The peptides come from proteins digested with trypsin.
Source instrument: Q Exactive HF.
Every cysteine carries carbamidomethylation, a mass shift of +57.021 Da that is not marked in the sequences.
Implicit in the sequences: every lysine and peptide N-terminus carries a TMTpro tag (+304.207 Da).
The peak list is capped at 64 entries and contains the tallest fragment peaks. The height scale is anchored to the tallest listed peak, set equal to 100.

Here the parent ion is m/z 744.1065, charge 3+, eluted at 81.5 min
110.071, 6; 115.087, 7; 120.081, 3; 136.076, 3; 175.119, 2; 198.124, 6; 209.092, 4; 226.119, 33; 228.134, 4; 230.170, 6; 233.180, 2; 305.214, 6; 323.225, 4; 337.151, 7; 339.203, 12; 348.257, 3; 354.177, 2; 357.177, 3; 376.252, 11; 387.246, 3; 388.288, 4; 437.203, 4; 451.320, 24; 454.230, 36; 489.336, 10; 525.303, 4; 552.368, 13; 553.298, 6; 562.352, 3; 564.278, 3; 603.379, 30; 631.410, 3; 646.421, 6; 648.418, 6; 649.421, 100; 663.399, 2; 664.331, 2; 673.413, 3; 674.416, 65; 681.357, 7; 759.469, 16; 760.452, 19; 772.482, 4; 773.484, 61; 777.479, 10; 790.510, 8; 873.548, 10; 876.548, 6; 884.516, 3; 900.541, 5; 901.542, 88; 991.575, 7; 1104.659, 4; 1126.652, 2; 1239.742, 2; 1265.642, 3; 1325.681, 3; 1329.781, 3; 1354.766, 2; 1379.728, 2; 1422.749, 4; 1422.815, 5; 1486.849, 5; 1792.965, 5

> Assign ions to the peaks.
y1 at 451.320 | y2 at 552.368 | y3 at 649.421 | y4 at 777.479 | y5 at 876.548 | y6 at 991.575 | y7 at 1104.659 | y9 at 1329.781 | b1 at 376.252 | b2 at 489.336 | b3 at 603.379 | b4 at 674.416 | b5 at 773.484 | b6 at 901.542 | b8 at 1126.652 | b9 at 1239.742 | b10 at 1354.766 | y3-H2O at 631.410 | y4-H2O at 759.469 | y4-NH3 at 760.452 | b6-NH3 at 884.516 | a1 at 348.257 | a4 at 646.421 | a6 at 873.548 | internal QP-CO at 198.124 | internal QP at 226.119 | internal LN at 228.134 | internal PQL at 339.203 | internal QPQ at 354.177 | internal QLD at 357.177 | internal PQLD at 454.230 | internal PQLDV at 553.298 | internal PQLDVQ at 681.357 | whole tag at 305.214

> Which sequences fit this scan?
1. ALNAVQPQLDVQPTK (99%)

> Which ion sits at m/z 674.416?
m/z 674.416 is assigned as b4, that is, the first 4 residues (ALNA), charge 1+.